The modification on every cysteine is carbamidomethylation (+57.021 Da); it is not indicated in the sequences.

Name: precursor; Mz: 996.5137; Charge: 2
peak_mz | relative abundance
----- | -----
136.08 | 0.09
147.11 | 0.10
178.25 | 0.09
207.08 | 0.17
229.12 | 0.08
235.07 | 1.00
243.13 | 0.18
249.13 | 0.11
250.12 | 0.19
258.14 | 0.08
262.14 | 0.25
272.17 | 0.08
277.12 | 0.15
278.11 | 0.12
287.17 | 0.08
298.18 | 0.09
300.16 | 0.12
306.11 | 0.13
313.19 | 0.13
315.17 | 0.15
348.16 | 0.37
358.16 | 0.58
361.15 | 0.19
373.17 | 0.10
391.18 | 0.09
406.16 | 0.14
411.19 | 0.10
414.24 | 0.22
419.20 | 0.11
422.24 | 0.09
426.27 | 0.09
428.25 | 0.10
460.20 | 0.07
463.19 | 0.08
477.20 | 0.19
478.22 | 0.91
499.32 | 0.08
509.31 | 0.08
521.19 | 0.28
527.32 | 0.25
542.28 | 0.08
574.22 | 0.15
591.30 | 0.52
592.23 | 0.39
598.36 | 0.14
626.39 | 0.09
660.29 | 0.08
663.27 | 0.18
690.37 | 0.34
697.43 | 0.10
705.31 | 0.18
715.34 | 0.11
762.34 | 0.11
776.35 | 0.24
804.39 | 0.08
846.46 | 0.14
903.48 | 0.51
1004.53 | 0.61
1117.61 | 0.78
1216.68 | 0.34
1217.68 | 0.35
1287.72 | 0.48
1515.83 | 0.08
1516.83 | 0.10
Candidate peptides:
* AM(diox)LEDIAVLTGGVVISEDK - 90%
Modifications: dioxidation on M2
Calculated mass: 1991.0133 Da
Share of listed intensity explained: 76%
Bonds covered: 16 of 18
Ions assigned: y1 = 147.11, a2 = 207.08, int(DI) = 229.12, b2 = 235.07, int(LE) = 243.13, int(M(diox)L-CO) = 249.13, y2 = 262.14, int(M(diox)L) = 277.12, int(DIA) = 300.16, int(GGVV) = 313.19, int(TGGV) = 315.17, b3 = 348.16, int(LED) = 358.16, y3-H2O = 373.17, y3 = 391.18, int(M(diox)LE) = 406.16, y4-H2O = 460.20, b4 = 477.20, y4 = 478.22, int(M(diox)LED) = 521.19, b5-H2O = 574.22, y5 = 591.30, b5 = 592.23, y6 = 690.37, b6 = 705.31, b7 = 776.35, y8 = 846.46, y9 = 903.48, y10 = 1004.53, y11 = 1117.61, y12 = 1216.68, y12 M+1 = 1217.68, y13 = 1287.72, y15 = 1515.83, y15 M+1 = 1516.83

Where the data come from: The sample under study is from Prevotella intermedia ATCC 25611 = DSM 20706. Sample details: strain: ATCC 25611. Protease used: trypsin. Instrument of acquisition: Orbitrap Fusion Lumos.